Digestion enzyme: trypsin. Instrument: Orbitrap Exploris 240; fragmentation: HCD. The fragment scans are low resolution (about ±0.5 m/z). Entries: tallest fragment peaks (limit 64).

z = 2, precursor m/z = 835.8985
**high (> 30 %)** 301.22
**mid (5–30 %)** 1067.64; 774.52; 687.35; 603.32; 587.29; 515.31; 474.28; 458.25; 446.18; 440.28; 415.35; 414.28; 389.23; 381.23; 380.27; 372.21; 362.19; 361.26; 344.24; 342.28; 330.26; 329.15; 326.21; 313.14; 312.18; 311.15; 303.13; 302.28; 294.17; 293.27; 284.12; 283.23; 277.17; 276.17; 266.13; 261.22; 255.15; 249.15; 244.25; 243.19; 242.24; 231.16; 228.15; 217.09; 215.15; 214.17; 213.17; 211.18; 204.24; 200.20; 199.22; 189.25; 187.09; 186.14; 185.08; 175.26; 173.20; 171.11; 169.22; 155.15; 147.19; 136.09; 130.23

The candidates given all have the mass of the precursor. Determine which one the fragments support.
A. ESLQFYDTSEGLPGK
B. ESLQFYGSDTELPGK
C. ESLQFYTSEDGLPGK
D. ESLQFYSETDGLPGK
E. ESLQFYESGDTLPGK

E: ESLQFYESGDTLPGK. How many b and y ions does each candidate match? 9 for A, 8 for B, 7 for C, 9 for D and 11 for E.

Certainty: near certain, 99%
Annotation: 301.22 = y3+, 136.09 = immonium Y, 147.19 = y1+, 204.24 = y2+, 217.09 = b2+, 312.18 = b3-H2O+, 284.12 = y3-NH3+, 414.28 = y4+, 458.25 = b4+, 330.26 = b3+, 186.14 = y2-H2O+, 283.23 = y3-H2O+, 440.28 = b4-H2O+, 189.25 = a2+, 344.24 = y7++, 587.29 = b5-H2O+, 687.35 = y7+, 774.52 = y8+, 515.31 = y5+